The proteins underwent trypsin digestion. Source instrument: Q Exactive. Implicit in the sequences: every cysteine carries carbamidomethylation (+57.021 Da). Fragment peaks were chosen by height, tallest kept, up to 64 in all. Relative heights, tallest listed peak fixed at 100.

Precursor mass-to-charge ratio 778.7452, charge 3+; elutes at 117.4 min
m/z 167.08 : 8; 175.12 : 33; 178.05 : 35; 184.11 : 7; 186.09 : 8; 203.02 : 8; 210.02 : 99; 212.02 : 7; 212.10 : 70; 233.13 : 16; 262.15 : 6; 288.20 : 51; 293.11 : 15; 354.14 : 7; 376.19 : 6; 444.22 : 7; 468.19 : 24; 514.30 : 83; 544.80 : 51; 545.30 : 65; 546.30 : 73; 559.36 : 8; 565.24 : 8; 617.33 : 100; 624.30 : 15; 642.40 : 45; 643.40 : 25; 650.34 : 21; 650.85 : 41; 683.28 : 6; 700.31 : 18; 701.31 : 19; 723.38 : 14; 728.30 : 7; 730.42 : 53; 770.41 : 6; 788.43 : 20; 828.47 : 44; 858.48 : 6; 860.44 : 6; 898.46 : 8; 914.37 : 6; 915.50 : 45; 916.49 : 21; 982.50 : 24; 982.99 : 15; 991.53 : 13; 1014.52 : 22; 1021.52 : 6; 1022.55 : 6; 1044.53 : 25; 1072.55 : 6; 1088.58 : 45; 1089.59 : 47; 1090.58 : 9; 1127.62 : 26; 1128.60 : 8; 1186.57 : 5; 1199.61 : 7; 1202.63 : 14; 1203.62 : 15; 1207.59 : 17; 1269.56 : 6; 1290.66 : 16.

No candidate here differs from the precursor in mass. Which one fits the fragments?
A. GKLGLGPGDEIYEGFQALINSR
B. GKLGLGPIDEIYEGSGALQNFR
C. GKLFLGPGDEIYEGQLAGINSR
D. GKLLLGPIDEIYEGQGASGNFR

(C)
Totals of matched b and y ions: 3 for A, 1 for B, 14 for C and 1 for D.

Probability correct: 0.99
Peak assignments: y1 at 175.12, int(GPG) at 212.10, y2 at 262.15, y3 at 376.19, y5 at 546.30, b5 at 559.36, y6 at 617.33, y7 at 730.42, y8 at 858.48, y9-NH3 at 898.46, y9 at 915.50, b10 at 1014.52, y10 at 1044.53, b11 at 1127.62, y11 at 1207.59, b12 at 1290.66